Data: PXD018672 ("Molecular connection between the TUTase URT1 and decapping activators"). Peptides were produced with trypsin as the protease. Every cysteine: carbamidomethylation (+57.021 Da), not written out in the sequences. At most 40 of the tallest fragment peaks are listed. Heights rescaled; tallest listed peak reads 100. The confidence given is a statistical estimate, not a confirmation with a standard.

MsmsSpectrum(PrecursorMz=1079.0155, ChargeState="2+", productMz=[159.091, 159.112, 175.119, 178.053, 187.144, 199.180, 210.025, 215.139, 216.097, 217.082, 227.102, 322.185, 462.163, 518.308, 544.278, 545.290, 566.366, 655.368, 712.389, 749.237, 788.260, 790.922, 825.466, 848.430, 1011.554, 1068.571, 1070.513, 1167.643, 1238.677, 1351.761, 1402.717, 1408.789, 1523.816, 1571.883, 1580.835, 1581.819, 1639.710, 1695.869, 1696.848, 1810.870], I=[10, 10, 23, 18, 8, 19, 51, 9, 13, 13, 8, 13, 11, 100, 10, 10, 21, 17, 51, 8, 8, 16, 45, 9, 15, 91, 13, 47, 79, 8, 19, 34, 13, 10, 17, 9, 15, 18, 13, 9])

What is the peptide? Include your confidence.
#1 AGSMDN(+0.98)GDGIAVGWLGHPVFR	99%

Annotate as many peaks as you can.
159.091 is imm(W), 175.119 is y1, 216.097 is b3, 322.185 is y2, 462.163 is b5, 518.308 is y4, 655.368 is y5, 712.389 is y6, 749.237 is b8, 788.260 is b9-18, 790.922 is y15^2+, 825.466 is y7, 848.430 is y16^2+, 1011.554 is y8, 1068.571 is y9, 1070.513 is precursor-17^2+, 1167.643 is y10, 1238.677 is y11, 1351.761 is y12, 1408.789 is y13, 1523.816 is y14, 1580.835 is y15, 1639.710 is b17, 1695.869 is y16, 1810.870 is y17